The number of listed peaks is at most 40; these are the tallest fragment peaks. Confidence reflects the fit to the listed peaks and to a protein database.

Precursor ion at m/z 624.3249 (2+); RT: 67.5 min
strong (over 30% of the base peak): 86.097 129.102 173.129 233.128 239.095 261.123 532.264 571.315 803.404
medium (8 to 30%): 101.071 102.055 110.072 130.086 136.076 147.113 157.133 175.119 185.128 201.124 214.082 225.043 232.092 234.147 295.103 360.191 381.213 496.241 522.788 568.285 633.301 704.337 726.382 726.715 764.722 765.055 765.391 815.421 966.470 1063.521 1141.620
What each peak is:
86.097 → immonium L/I
110.072 → immonium H
129.102 → y(1)-H2O
130.086 → y(1)-NH3
136.076 → immonium Y
147.113 → y(1)
157.133 → a(2)
185.128 → b(2)
233.128 → internal PY-CO
234.147 → y(2)
261.123 → internal PY
360.191 → internal PYV
381.213 → y(3)
496.241 → y(4)
532.264 → y(9)++
568.285 → internal PYVAH
633.301 → y(5)
704.337 → y(6)
803.404 → y(7)
966.470 → y(8)
1063.521 → y(9)
Match: IAPYVAHN(+0.98)FSK (almost certain, 99%)
Molecular formula: C59H86N14O16
Calculated mass: 1246.6346 Da
Precursor mass error: +0.5 ppm
Matched intensity: 60%
Protein: Pyruvate carboxylase, mitochondrial (PC, P11498)
Protein positions: 590-600
Observed mass: 1246.635 Da
Residues whose order the peaks leave open: I1-A2

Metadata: Organisms in this study: Homo sapiens and Mus musculus. Digestion protease: trypsin. The data come from Q Exactive.